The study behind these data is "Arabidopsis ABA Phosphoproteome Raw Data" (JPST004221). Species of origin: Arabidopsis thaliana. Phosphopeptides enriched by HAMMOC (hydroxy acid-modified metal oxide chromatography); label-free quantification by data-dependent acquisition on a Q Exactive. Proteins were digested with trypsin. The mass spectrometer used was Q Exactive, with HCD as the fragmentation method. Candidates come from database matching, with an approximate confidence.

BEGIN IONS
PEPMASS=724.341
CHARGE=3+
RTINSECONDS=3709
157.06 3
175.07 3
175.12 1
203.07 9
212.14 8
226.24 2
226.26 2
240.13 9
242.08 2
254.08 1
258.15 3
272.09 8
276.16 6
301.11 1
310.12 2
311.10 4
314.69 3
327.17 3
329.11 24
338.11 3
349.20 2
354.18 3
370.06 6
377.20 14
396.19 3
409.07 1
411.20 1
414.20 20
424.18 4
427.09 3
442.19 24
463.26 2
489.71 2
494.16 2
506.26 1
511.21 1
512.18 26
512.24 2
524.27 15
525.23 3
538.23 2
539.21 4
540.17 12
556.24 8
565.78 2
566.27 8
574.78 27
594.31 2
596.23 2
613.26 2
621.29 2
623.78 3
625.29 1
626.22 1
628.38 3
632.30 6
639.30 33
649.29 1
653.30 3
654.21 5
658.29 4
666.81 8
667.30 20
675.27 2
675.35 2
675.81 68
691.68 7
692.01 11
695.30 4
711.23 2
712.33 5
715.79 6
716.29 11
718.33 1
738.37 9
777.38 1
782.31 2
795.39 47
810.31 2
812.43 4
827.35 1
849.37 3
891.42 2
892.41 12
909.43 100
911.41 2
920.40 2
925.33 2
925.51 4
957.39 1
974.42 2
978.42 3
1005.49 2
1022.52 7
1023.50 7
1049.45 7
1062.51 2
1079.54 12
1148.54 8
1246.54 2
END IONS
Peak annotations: [(175.12, "y1"), (628.38, "y5"), (314.69, "y5(2+)"), (1023.50, "y8"), (512.24, "y8(2+)"), (849.37, "b7"), (978.42, "b8"), (489.71, "b8(2+)"), (1049.45, "b9"), (525.23, "b9(2+)"), (349.20, "y6-H3PO4(2+)"), (812.43, "y7-H3PO4"), (925.51, "y8-H3PO4"), (463.26, "y8-H3PO4(2+)"), (653.30, "y11-NH3(2+)"), (909.43, "y16-H3PO4(2+)"), (354.18, "b3-NH3"), (691.68, "prec-H3PO4(3+)"), (718.33, "prec-H2O(3+)"), (692.01, "prec-H3PO4(3+) M+1")]
Putative peptide: VRDESFDEAVLDS(ph)PEVKR, 99%
Modifications: phosphorylation on S13
Elemental formula: C89H144N25O36P
Calculated mass: 2169.9943 Da
Cleavages seen: 6 of 17
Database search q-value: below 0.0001
Measured neutral mass: 2170.001 Da